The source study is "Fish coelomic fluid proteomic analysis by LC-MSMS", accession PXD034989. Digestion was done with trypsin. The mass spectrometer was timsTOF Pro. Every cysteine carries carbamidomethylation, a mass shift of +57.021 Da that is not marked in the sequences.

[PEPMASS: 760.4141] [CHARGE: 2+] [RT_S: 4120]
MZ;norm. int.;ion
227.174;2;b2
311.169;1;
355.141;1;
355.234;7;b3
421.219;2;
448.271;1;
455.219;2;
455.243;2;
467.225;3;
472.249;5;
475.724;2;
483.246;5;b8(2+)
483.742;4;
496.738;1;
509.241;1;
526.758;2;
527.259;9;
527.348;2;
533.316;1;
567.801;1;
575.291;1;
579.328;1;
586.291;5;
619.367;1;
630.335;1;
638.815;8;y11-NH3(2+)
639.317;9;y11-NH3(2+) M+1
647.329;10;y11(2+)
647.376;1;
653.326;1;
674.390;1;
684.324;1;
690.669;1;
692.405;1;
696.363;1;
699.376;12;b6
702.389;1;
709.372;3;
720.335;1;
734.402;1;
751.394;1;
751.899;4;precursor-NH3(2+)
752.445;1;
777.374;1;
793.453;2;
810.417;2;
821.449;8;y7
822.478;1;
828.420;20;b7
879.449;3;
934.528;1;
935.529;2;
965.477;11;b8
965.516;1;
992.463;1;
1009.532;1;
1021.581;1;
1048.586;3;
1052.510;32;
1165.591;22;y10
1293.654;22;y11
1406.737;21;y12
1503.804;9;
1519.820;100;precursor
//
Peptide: LIQSEQEHIPLGR
Probability: 0.95
Runners-up: none in contention
PTMs: none; Molecular formula: C66H110N20O21; Calculated monoisotopic mass: 1518.8154 Da; Explained intensity: 67%; From protein: Nestin isoform X1 (LOC106580696, A0A1S3NQM1); Protein positions: 1262-1274; Measured neutral mass: 1518.814 Da; Order taken from the database: S4-Q6, I9-R13